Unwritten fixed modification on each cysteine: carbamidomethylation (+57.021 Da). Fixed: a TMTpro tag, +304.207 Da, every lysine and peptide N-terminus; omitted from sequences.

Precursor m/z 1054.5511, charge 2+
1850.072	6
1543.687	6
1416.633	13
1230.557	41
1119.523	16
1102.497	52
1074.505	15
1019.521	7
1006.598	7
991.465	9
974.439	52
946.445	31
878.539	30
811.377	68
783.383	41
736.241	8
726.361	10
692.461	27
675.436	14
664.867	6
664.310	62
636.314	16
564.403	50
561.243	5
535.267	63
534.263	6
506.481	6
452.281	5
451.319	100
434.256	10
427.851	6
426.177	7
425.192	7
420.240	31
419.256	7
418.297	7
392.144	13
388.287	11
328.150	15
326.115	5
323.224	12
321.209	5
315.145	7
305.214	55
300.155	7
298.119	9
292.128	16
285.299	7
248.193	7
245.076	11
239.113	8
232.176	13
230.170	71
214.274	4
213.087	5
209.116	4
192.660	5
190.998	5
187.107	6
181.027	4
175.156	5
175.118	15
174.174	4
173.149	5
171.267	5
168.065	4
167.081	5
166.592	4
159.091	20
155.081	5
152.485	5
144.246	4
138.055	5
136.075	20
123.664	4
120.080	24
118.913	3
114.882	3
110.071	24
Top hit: DDEFYQQWQLK, secure, 99%
Chemical formula: C85[13C]14H144N18[15N]4O28
Monoisotopic mass: 2107.0872 Da
Error: +0.2 ppm
Share of listed intensity explained: 67%
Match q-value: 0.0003
Observed mass: 2107.088 Da
Residues whose order the peaks leave open: none
Peaks accounted for: 451.319 y1 | 564.403 y2 | 692.461 y3 | 878.539 y4 | 1006.598 y5 | 420.240 b1 | 535.267 b2 | 664.310 b3 | 811.377 b4 | 974.439 b5 | 1102.497 b6 | 1230.557 b7 | 1416.633 b8 | 675.436 y3-NH3 | 636.314 a3 | 783.383 a4 | 946.445 a5 | 1074.505 a6 | 245.076 internal DE | 292.128 internal YQ | 315.145 internal QW | 392.144 internal DEF | 120.080 immonium F | 136.075 immonium Y | 159.091 immonium W | 305.214 whole tag

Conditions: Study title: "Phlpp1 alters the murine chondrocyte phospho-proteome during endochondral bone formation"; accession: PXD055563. This sample is of Mus musculus origin. Sample conditions: material: chondrocytes; extract: total protein (unenriched); fraction: 02. The proteins had been digested by trypsin. Analysis was carried out on Orbitrap Fusion Lumos.